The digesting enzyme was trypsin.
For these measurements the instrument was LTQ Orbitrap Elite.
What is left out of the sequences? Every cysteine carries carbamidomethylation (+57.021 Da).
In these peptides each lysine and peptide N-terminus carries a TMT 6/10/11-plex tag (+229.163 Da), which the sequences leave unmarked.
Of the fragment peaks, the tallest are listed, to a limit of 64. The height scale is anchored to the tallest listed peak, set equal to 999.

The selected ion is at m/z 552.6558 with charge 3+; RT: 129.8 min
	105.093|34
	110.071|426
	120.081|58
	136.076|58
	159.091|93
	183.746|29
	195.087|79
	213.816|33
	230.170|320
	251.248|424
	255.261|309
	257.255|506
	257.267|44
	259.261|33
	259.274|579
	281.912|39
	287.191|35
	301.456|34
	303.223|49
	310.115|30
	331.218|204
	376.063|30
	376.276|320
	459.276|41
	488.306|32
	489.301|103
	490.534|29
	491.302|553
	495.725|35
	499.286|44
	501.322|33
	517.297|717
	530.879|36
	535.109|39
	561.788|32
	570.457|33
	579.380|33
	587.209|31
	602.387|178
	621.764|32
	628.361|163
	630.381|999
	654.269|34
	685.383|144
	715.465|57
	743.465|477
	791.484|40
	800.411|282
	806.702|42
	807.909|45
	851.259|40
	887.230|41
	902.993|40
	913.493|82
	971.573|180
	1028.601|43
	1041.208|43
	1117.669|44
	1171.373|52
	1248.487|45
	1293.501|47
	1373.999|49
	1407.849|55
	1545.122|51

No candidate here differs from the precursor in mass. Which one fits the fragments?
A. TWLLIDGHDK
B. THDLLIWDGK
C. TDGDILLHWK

Option A. Tally of matched b and y ions: 12 for A, 2 for B and 2 for C.

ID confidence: very high
Fragment matches: 110.071 immonium H, 159.091 immonium W, 195.087 internal GH, 230.170 cleaved tag, 303.223 a1, 310.115 internal DGH, 331.218 b1, 376.276 y1, 489.301 a2, 491.302 y2, 499.286 b2-H2O, 517.297 b2, 602.387 a3, 628.361 y3, 630.381 b3, 685.383 y4, 743.465 b4, 800.411 y5, 913.493 y6, 971.573 b6, 1028.601 b7